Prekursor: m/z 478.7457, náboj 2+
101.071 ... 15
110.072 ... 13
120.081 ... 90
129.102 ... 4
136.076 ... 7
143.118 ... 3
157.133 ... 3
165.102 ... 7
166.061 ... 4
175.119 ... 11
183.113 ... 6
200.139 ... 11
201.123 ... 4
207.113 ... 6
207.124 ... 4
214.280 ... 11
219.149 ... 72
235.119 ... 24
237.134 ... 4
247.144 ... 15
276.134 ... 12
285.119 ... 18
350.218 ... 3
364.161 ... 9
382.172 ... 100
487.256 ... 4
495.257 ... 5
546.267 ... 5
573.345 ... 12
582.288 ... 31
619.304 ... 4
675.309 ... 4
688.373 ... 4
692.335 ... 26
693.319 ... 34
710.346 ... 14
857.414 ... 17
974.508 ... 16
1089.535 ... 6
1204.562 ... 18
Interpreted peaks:
m/z 101.071: immonium Q
m/z 110.072: immonium H
m/z 120.081: immonium F
m/z 183.113: internal SL-18
m/z 201.123: internal SL
m/z 207.124: internal PH-28
m/z 219.149: a2
m/z 235.119: internal PH
m/z 247.144: b2
m/z 276.134: internal FQ
m/z 285.119: y2
m/z 364.161: y3-18
m/z 382.172: y3
m/z 495.257: y4
m/z 582.288: y5
m/z 692.335: y6-18
m/z 693.319: y6-17
m/z 710.346: y6
m/z 857.414: y7
Putative peptide: VFQSLPHE
Confidence: 99%
Modifications: none; Molecular formula: C44H65N11O13; Mass error: +0.5 ppm; Matched intensity: 77%; Bonds covered: 6 of 7; Protein match: Cystatin-B (CSTB, P04080); Position in protein: 69-76; Residues the ladder does not order: H7-E8

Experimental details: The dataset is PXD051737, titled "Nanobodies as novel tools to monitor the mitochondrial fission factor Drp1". Source organism: Homo sapiens. Sample details: strain: U2OS; material: cell lysate pull-down (bound fraction); extract: nanotrap immunoprecipitation. The peptides come from proteins digested with trypsin. The instrument used was Q Exactive HF. Where isotope peaks gave a fragment's charge, it was converted to its singly charged m/z.